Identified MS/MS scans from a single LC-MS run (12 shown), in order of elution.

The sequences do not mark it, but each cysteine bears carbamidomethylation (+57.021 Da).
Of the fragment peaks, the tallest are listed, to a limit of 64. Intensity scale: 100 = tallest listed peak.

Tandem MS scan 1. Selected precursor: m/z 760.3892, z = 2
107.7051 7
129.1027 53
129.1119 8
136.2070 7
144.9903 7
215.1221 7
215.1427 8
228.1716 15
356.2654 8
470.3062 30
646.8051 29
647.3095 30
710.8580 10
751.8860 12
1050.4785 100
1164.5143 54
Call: VKKNPSSEESTASR
Estimated probability: 90%
Molecular formula: C61H106N20O25; Monoisotopic mass: 1518.7638 Da; Error: +0.0 ppm; Precursor neutral mass: 1518.764 Da
Fragment matches: {"Imm-R": 129.1119, "b2": 228.1716, "b3": 356.2654, "b4": 470.3062, "y12^2": 646.8051, "y12^2 M+1": 647.3095, "y13^2": 710.8580, "parent-17^2": 751.8860, "y10": 1050.4785, "y11": 1164.5143}

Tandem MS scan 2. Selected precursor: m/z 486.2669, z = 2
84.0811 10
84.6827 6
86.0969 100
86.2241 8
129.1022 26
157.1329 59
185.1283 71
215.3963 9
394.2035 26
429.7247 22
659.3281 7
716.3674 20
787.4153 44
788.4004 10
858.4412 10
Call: IAAGSGRPDK
Estimated probability: 90%
Molecular formula: C40H70N14O14; Monoisotopic mass: 970.5196 Da; Error: -0.4 ppm; Precursor neutral mass: 970.519 Da
Fragment matches: {"Imm-K-17": 84.0811, "Imm-L/I": 86.0969, "y1-18": 129.1022, "a2": 157.1329, "b2": 185.1283, "y8^2": 394.2035, "y9^2": 429.7247, "y7": 716.3674, "y9": 858.4412}

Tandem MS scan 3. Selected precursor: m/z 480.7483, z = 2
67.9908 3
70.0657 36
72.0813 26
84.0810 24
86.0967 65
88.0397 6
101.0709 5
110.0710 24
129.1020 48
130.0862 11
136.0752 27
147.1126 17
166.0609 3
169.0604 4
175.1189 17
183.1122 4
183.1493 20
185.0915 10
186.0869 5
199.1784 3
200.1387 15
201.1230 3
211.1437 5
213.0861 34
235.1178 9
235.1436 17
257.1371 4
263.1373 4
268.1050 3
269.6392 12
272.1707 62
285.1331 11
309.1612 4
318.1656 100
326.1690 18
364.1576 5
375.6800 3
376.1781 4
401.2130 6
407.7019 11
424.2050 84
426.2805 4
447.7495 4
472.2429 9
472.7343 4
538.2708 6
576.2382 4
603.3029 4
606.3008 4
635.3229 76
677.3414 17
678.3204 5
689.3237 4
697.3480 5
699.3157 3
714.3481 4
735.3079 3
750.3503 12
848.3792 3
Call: LPDPHEPR
Estimated probability: 99%
Molecular formula: C42H65N13O13; Monoisotopic mass: 959.4825 Da; Error: -0.4 ppm; Precursor neutral mass: 959.482 Da
Fragment matches: {"Imm-P": 70.0657, "Imm-L/I": 86.0967, "Imm-D": 88.0397, "Imm-H": 110.0710, "y1": 175.1189, "a2": 183.1493, "int. PD-28": 185.0915, "b2": 211.1437, "int. PD": 213.0861, "int. PH": 235.1178, "y4^2": 269.6392, "y2": 272.1707, "y5-18^2": 309.1612, "y5^2": 318.1656, "b3": 326.1690, "int. PHE": 364.1576, "y6^2": 375.6800, "y3": 401.2130, "y7^2": 424.2050, "y4": 538.2708, "int. PDPHE": 576.2382, "y5": 635.3229, "b6": 689.3237, "y6": 750.3503}

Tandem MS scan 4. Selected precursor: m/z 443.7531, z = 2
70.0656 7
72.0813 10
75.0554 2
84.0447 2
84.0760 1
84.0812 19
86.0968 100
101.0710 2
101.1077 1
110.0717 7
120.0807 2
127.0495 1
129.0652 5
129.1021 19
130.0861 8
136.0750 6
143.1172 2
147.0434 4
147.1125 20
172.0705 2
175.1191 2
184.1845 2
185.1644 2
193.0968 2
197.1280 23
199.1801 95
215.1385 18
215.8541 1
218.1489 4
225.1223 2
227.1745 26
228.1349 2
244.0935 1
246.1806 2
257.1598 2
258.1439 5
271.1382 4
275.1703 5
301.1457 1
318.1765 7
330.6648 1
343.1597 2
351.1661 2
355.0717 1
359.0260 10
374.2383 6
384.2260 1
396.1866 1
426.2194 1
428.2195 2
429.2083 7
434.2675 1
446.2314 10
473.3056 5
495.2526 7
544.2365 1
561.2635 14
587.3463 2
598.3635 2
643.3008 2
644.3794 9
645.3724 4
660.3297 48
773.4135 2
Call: LIVDQNGK
Estimated probability: 99%
Molecular formula: C38H67N11O13; Monoisotopic mass: 885.4920 Da; Error: -0.4 ppm; Precursor neutral mass: 885.492 Da
Fragment matches: {"Imm-V": 72.0813, "Imm-Q-17": 84.0447, "Imm-K-17": 84.0812, "Imm-L/I": 86.0968, "Imm-Q": 101.0710, "Imm-K": 101.1077, "y1-18": 129.1021, "y1-17": 130.0861, "y1": 147.1125, "int. NG": 172.0705, "a2": 199.1801, "b2": 227.1745, "int. DQ": 244.0935, "y3": 318.1765, "y6^2": 330.6648, "int. VDQ": 343.1597, "y4-17": 429.2083, "y4": 446.2314, "y5-17": 544.2365, "y5": 561.2635, "y6-17": 643.3008, "y6": 660.3297, "y7": 773.4135}

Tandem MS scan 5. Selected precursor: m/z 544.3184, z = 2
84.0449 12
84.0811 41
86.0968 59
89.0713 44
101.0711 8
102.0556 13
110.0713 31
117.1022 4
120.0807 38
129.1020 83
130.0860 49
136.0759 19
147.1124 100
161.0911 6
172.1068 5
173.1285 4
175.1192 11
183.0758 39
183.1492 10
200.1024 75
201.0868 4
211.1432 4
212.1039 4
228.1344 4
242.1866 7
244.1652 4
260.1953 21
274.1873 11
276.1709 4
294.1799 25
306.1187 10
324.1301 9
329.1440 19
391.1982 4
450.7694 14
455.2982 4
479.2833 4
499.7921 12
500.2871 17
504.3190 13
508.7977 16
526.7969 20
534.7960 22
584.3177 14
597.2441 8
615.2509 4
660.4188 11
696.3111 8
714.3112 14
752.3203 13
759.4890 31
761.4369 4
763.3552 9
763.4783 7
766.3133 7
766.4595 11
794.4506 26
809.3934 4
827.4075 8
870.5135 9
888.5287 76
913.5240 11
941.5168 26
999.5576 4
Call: AQEVRPLFK
Estimated probability: 99%
Molecular formula: C50H82N14O13; Monoisotopic mass: 1086.6186 Da; Error: +3.4 ppm; Precursor neutral mass: 1086.622 Da
Fragment matches: {"Imm-E-18": 84.0449, "Imm-K-17": 84.0811, "Imm-L/I": 86.0968, "Imm-Q": 101.0711, "Imm-E": 102.0556, "Imm-F": 120.0807, "y1-18": 129.1020, "y1-17": 130.0860, "y1": 147.1124, "a2": 172.1068, "b2-17": 183.0758, "int. PL-28": 183.1492, "b2": 200.1024, "int. PL": 211.1432, "y2-18": 276.1709, "y2": 294.1799, "b3": 329.1440, "y8-18^2": 499.7921, "y8-17^2": 500.2871, "y4": 504.3190, "y8^2": 508.7977, "b5": 584.3177, "y5": 660.4188, "y6": 759.4890, "a7": 766.4595, "b7": 794.4506, "y7-18": 870.5135, "y7": 888.5287, "a8": 913.5240, "b8": 941.5168, "y8-17": 999.5576}

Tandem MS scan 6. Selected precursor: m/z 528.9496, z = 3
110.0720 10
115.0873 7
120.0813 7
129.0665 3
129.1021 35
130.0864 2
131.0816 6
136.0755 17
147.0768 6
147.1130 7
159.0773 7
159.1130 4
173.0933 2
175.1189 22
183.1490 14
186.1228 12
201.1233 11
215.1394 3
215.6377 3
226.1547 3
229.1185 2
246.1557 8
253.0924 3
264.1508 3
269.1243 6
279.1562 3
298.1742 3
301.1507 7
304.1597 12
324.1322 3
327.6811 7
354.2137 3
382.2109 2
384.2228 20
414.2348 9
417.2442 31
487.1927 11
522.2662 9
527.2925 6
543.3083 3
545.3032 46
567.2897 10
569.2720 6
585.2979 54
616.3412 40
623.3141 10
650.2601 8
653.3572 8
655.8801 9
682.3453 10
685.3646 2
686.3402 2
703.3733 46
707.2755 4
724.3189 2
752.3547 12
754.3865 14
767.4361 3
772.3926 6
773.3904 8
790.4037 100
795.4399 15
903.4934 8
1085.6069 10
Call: GKDIGGGPISSAQLER
Estimated probability: 99%
Molecular formula: C66H113N21O24; Monoisotopic mass: 1583.8267 Da; Error: +0.1 ppm; Precursor neutral mass: 1583.827 Da
Fragment matches: {"int. SA-28": 131.0816, "int. SA": 159.0773, "y1": 175.1189, "b2": 186.1228, "int. IS": 201.1233, "int. DI": 229.1185, "y4-18^2": 264.1508, "int. GGGP": 269.1243, "int. PIS": 298.1742, "b3": 301.1507, "y2": 304.1597, "b4": 414.2348, "y3": 417.2442, "y4-18": 527.2925, "y4": 545.3032, "b7-18": 567.2897, "b7": 585.2979, "y5": 616.3412, "b8": 682.3453, "y6-18": 685.3646, "y6-17": 686.3402, "y6": 703.3733, "a9": 767.4361, "y7-18": 772.3926, "y7": 790.4037, "b9": 795.4399, "y8": 903.4934}

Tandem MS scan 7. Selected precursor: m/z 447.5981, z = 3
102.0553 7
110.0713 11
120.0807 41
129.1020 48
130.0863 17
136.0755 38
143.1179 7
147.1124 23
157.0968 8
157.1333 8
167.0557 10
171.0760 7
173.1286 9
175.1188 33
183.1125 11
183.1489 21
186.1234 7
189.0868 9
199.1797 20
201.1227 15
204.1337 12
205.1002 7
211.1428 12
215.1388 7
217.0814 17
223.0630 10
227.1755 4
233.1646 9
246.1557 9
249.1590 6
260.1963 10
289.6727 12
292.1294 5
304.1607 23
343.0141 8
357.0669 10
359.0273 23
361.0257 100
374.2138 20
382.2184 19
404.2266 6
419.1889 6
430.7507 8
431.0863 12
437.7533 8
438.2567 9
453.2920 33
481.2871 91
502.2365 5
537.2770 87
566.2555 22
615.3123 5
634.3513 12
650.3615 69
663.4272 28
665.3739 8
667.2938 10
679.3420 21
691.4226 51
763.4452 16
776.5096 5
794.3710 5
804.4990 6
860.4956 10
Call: RPAGVPLIYQAR
Estimated probability: 99%
Molecular formula: C61H101N19O15; Monoisotopic mass: 1339.7725 Da; Error: +0.0 ppm; Precursor neutral mass: 1339.772 Da
Fragment matches: {"Imm-Y": 136.0755, "y1": 175.1188, "y2": 246.1557, "b6^2": 289.6727, "y3": 374.2138, "b4": 382.2184, "y7^2": 430.7507, "a5": 453.2920, "b5": 481.2871, "y4": 537.2770, "y5": 650.3615, "a7": 663.4272, "b7": 691.4226, "y6": 763.4452, "y7": 860.4956}

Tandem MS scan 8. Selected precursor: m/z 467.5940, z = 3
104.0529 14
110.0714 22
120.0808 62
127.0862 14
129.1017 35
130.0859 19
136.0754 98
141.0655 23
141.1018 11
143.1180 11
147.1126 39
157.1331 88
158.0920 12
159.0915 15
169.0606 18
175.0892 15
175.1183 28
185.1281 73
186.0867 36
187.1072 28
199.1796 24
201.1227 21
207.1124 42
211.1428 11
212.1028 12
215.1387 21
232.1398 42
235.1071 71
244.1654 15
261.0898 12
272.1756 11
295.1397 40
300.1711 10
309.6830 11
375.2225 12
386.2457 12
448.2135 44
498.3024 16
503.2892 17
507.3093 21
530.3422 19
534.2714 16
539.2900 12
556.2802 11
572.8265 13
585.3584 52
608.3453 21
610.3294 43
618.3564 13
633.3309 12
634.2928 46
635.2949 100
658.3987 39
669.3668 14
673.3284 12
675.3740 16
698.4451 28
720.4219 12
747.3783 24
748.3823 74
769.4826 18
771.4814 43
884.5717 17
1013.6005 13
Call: ANAMEIIQNIRK
Estimated probability: 99%
Molecular formula: C59H105N19O18S; Monoisotopic mass: 1399.7606 Da; Error: -0.3 ppm; Precursor neutral mass: 1399.760 Da
Fragment matches: {"Imm-M": 104.0529, "y1-18": 129.1017, "y1-17": 130.0859, "y1": 147.1126, "a2": 158.0920, "b2-17": 169.0606, "b2": 186.0867, "y6^2": 386.2457, "y8-18^2": 498.3024, "y8^2": 507.3093, "y4": 530.3422, "y9^2": 572.8265, "y10^2": 608.3453, "y5": 658.3987, "y6": 771.4814, "y7": 884.5717, "y8": 1013.6005}

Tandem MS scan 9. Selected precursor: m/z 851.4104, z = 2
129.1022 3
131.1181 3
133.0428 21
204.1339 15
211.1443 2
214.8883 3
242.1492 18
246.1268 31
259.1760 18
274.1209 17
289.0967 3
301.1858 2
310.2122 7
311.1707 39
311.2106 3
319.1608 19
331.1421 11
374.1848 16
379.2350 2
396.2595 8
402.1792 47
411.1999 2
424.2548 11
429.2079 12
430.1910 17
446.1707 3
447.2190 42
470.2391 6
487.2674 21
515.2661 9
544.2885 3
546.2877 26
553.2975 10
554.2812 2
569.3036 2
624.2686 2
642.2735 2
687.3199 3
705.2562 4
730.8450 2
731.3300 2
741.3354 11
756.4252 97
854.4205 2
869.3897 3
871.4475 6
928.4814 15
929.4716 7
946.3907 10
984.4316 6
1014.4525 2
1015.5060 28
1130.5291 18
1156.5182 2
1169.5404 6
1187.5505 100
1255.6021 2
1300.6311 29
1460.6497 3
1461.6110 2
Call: AGLCIGDSGDPLVQDGK
Estimated probability: 99%
Molecular formula: C70H116N20O27S; Monoisotopic mass: 1700.8039 Da; Error: +1.3 ppm; Precursor neutral mass: 1700.806 Da
Fragment matches: {"y1-18": 129.1022, "Imm-C(cam)": 133.0428, "y2": 204.1339, "int. PL": 211.1443, "b3": 242.1492, "int. LC-28": 246.1268, "int. LC": 274.1209, "int. PLV": 310.2122, "y3": 319.1608, "int. GLC": 331.1421, "a4": 374.1848, "b4": 402.1792, "y4-18": 429.2079, "y4-17": 430.1910, "int. CIGD": 446.1707, "y4": 447.2190, "a5": 487.2674, "b5": 515.2661, "y5": 546.2877, "int. PLVQD": 553.2975, "b6-18": 554.2812, "b7": 687.3199, "y14^2": 730.8450, "y7": 756.4252, "y8-17": 854.4205, "y8": 871.4475, "y9": 928.4814, "b10": 946.3907, "y10": 1015.5060, "y11": 1130.5291, "b12": 1156.5182, "y12-18": 1169.5404, "y12": 1187.5505, "b13": 1255.6021, "y13": 1300.6311, "y14": 1460.6497}

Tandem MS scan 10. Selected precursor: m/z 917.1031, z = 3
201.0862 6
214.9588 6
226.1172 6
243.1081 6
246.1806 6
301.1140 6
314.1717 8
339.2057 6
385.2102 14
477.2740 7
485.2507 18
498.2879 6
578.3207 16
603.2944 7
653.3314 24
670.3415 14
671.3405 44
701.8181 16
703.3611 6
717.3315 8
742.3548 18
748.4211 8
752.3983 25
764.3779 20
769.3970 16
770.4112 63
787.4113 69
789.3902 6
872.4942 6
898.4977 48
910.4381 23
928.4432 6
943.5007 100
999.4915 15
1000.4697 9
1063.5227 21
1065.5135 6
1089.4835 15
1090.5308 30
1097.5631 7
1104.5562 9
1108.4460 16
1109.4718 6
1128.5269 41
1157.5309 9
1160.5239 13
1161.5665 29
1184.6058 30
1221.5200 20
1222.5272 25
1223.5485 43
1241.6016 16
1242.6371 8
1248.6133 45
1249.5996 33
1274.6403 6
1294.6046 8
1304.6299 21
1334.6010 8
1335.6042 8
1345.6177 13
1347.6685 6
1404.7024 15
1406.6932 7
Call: VDVDKCAETAAGQGVSAM(ox)PTFIFYR
Estimated probability: 90%
Molecular formula: C120H185N31O39S2; Monoisotopic mass: 2748.2887 Da; Error: -0.5 ppm; Precursor neutral mass: 2748.287 Da
Fragment matches: {"int. GQG": 243.1081, "b3": 314.1717, "y3": 485.2507, "b14^2": 701.8181, "b6": 717.3315, "b15-18^2": 742.3548, "int. PTFIFY": 769.3970, "y7": 943.5007, "b10": 1089.4835, "y8": 1090.5308, "b11": 1160.5239, "y9": 1161.5665, "y10-64": 1184.6058, "y10": 1248.6133, "b13": 1345.6177, "y11": 1347.6685, "y12": 1404.7024}
Looks chimeric with: AYHEQLSVAEITNACFEPANQMVK/3 at m/z 917.43, with y2 246.1806, y7 787.4113, b9 999.4915, y9 1063.5227, b10 1128.5269, y10 1223.5485

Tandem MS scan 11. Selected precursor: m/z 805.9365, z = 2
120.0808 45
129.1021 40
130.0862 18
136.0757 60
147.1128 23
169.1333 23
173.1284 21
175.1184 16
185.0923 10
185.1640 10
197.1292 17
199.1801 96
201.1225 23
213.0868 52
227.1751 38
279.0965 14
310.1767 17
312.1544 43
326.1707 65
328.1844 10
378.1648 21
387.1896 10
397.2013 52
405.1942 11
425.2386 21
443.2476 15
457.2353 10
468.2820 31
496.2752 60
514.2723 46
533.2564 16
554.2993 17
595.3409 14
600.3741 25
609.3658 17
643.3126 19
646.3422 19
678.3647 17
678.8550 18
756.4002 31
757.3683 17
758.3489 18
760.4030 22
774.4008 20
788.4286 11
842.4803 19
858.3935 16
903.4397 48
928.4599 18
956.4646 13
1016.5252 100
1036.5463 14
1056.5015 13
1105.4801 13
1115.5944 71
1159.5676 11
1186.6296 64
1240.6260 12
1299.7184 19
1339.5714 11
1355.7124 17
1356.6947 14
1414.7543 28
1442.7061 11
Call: VPDLAVLEQLQEEK
Estimated probability: 99%
Molecular formula: C71H119N17O25; Monoisotopic mass: 1609.8563 Da; Error: +1.3 ppm; Precursor neutral mass: 1609.858 Da
Fragment matches: {"y1-18": 129.1021, "y1-17": 130.0862, "y1": 147.1128, "a2": 169.1333, "b2": 197.1292, "b3": 312.1544, "int. PDL": 326.1707, "y3-18": 387.1896, "y3": 405.1942, "b4": 425.2386, "a5": 468.2820, "b5": 496.2752, "y4": 533.2564, "b6": 595.3409, "y5": 646.3422, "y13^2": 756.4002, "y6-17": 757.3683, "y6": 774.4008, "y7": 903.4397, "y8": 1016.5252, "y9": 1115.5944, "y10": 1186.6296, "y11": 1299.7184, "y12": 1414.7543}

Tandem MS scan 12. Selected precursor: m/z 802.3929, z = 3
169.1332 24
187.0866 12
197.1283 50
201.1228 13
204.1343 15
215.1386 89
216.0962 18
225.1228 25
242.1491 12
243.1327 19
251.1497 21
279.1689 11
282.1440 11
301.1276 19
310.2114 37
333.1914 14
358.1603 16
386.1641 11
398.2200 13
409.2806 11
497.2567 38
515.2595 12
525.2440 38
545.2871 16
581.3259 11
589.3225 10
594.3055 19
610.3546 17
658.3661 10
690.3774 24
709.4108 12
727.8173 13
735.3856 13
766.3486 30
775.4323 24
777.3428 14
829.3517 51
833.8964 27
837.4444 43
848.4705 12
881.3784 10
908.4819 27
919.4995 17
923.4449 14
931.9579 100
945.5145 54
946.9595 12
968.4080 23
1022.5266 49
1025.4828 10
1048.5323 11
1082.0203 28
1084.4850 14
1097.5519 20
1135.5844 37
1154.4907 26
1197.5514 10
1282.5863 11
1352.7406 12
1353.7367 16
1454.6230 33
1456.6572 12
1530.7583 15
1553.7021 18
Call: ELGGWPVLVGDKWSDGDFNWK
Estimated probability: 99%
Molecular formula: C113H157N27O32; Monoisotopic mass: 2404.1488 Da; Error: +3.4 ppm; Precursor neutral mass: 2404.157 Da
Fragment matches: {"a2": 215.1386, "b2-18": 225.1228, "b2": 243.1327, "b3-18": 282.1440, "int. GGW": 301.1276, "int. PVL": 310.2114, "y2": 333.1914, "int. PVLV": 409.2806, "b5-18": 525.2440, "int. PVLVGD": 581.3259, "y4": 594.3055, "y12^2": 727.8173, "y6": 766.3486, "y13^2": 777.3428, "y14^2": 833.8964, "y7": 881.3784, "y16-17^2": 923.4449, "y16^2": 931.9579, "y8": 968.4080, "y19^2": 1082.0203, "y9": 1154.4907, "y10": 1282.5863, "y12": 1454.6230, "y13": 1553.7021}

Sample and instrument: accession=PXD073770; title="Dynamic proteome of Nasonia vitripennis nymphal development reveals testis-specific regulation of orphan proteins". The biological material was derived from Nasonia vitripennis. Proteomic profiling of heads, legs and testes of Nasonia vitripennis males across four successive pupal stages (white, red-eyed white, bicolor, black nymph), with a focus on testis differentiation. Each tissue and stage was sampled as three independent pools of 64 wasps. Cleaved with trypsin. Acquisition was done on Q Exactive HF.